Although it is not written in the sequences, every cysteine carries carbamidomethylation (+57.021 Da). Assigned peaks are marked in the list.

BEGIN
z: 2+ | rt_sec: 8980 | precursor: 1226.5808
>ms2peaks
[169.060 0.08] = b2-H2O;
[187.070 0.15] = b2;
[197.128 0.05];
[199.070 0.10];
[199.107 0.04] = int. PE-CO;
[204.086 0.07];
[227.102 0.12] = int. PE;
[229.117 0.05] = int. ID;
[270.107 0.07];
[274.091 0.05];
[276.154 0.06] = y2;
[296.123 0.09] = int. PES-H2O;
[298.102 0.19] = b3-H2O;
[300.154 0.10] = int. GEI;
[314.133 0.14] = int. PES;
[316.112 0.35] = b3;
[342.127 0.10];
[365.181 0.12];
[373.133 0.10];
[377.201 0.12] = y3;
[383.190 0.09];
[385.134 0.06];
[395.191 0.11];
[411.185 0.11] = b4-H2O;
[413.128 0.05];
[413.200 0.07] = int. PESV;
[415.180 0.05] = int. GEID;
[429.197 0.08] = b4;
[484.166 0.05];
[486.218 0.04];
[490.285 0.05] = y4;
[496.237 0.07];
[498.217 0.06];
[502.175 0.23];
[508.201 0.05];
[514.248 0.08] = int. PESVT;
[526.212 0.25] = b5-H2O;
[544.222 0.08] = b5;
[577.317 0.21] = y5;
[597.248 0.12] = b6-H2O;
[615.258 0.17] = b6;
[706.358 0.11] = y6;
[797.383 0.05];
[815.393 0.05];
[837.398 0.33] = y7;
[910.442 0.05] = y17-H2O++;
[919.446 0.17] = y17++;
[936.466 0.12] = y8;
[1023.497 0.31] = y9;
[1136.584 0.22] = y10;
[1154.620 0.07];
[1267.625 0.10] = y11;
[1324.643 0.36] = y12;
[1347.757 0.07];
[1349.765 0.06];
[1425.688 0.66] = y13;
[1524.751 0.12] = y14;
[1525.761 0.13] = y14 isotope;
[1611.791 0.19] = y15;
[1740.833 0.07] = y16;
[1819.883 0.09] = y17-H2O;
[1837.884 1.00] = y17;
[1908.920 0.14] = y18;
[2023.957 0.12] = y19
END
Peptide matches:
1) EGEIDAPESVTGMLSVMESLTEK: firm, 99%
Modifications: none; Molecular formula: C102H170N24O41S2; Theoretical neutral mass: 2451.1397 Da; Share of listed intensity explained: 80%; Bonds covered: 20 of 22; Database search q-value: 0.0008; Specificity: one end was not made by the enzyme

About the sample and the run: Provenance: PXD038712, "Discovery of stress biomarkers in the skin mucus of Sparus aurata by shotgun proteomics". Species of origin: Sparus aurata. Experimental condition: material: skin mucus; treatment: hypoxia. The peptides result from digestion with trypsin. These spectra were measured on Q Exactive.